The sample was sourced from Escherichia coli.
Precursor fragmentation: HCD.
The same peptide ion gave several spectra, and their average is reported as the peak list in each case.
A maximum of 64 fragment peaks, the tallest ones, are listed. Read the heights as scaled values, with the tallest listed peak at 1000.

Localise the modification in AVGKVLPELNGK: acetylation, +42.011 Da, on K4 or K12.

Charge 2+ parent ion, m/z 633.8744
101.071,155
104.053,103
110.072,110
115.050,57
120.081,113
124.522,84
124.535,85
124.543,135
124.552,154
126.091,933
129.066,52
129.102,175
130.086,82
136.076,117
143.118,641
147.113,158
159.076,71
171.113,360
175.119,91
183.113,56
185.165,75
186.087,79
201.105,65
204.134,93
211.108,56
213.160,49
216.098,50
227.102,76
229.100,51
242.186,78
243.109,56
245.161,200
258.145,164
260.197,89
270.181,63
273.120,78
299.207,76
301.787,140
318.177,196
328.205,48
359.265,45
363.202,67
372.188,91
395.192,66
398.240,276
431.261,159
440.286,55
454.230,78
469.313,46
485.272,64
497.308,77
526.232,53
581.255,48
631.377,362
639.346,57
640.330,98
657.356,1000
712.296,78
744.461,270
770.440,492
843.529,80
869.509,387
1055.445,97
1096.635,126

Assigned site K4: AVGK[Acetyl]VLPELNGK. With the modification on K4 there is a fit to y(6) at 657.356, y(7) at 770.440 and y(8) at 869.509; with it on K12 there is not.

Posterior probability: 99%
Identified fragments:
* 657.356 = y(6)
* 126.091 = Imm-K(ac)-NH3
* 143.118 = a(2)
* 770.440 = y(7)
* 869.509 = y(8)
* 171.113 = b(2)
* 398.240 = b(4)
* 318.177 = y(3)
* 129.102 = y(1)-H2O
* 431.261 = y(4)
* 147.113 = y(1)
* 1096.635 = y(10)
* 640.330 = y(6)-NH3
* 204.134 = y(2)
* 130.086 = y(1)-NH3
* 242.186 = K[Acetyl]V-CO internal
* 454.230 = PELN internal
* 497.308 = b(5)
* 227.102 = PE internal
* 185.165 = VL-CO internal
* 270.181 = K[Acetyl]V internal
* 639.346 = y(6)-H2O
* 440.286 = GK[Acetyl]VL internal
* 213.160 = VL internal
* 469.313 = a(5)